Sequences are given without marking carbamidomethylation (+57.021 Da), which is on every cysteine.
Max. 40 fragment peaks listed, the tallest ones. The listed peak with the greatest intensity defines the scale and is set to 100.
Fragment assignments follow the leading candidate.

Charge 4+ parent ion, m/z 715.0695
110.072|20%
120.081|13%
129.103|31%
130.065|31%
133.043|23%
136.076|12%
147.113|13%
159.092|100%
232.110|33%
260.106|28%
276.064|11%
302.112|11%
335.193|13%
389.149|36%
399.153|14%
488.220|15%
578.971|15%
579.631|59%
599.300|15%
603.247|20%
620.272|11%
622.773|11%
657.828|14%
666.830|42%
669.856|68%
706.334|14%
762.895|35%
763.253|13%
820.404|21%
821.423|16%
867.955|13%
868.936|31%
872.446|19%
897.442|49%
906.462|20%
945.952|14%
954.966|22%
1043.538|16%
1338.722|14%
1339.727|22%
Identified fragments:
110.072: imm H
129.103: y1-H2O
133.043: a1
136.076: imm Y
147.113: y1
159.092: y3-H2O++
232.110: a2
260.106: b2
276.064: DC internal
302.112: WD internal
335.193: y3
389.149: b3
399.153: PDGE internal
488.220: b4
579.631: y16+++
603.247: b5
669.856: y12++
762.895: y14++
820.404: y15++
868.936: y16++
897.442: y17++
906.462: y8
945.952: y18-H2O++
954.966: y18++
1043.538: y9
1338.722: y12
1339.727: y12 iso1
Sequences that fit:
- CVEVDCWDGPDGEPVVHHGYTLTSK - 99%
Chemical formula: C123H181N33O42S2
Theoretical neutral mass: 2856.2483 Da
Error: +0.2 ppm
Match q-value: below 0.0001
Organism: Homo sapiens
Measured neutral mass: 2856.249 Da

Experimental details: Biological source: Homo sapiens. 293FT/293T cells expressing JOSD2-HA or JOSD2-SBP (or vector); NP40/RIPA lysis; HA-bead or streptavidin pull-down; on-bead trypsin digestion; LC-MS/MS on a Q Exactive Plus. Sample details: material: cell lysate affinity pull-down. The peptides result from digestion with trypsin. Tandem mass spectra were obtained on Q Exactive Plus by means of HCD fragmentation.